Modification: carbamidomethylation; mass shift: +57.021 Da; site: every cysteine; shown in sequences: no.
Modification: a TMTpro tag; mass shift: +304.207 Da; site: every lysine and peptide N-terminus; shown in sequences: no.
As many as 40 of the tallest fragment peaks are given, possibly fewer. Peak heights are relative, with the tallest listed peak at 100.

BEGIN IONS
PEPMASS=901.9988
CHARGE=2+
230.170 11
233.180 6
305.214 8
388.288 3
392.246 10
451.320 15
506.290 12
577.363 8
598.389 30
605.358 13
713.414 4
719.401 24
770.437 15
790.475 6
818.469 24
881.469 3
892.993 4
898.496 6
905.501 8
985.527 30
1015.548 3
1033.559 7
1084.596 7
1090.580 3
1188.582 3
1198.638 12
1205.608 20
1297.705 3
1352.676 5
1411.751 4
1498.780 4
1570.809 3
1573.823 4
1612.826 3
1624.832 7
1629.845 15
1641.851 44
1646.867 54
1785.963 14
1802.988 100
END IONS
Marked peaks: y1 = 451.320, y2 = 598.389, y3 = 713.414, y4 = 770.437, y5 = 898.496, y6 = 985.527, y7 = 1084.596, y8 = 1198.638, y9 = 1297.705, y10 = 1411.751, b1 = 392.246, b2 = 506.290, b3 = 605.358, b4 = 719.401, b5 = 818.469, b6 = 905.501, b7 = 1033.559, b8 = 1090.580, b9 = 1205.608, b10 = 1352.676, y5-17 = 881.469, b7-18 = 1015.548, b9-17 = 1188.582, a3 = 577.363, a5 = 790.475, precursor-18^2+ = 892.993, precursor = 1802.988, whole tag = 305.214
Proposed sequence: SNVNVSQGDFK - 99%
Mods: only the fixed ones
Molecular formula: C66[13C]14H129N17[15N]4O25
Precursor mass error: +0.6 ppm
Intensity explained: 70%
Cleavages seen: 10 of 10
Protein: Xin actin-binding repeat-containing protein 1-like (LOC103065898, A0A9F5MTW9)
Protein's organism: Python bivittatus
Observed mass: 1801.983 Da
Order not fixed by the main ion series: none

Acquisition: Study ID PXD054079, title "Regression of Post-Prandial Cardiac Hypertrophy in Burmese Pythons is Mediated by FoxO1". Taxonomy: Python bivittatus. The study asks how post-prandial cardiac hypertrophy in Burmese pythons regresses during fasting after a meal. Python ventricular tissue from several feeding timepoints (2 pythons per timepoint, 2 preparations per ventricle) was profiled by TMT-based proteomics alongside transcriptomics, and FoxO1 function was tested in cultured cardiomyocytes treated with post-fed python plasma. Enzyme used for proteolysis: trypsin. Tandem mass spectra were obtained on Q Exactive HF-X. The software merged each recognised isotope cluster into one peak at charge 1.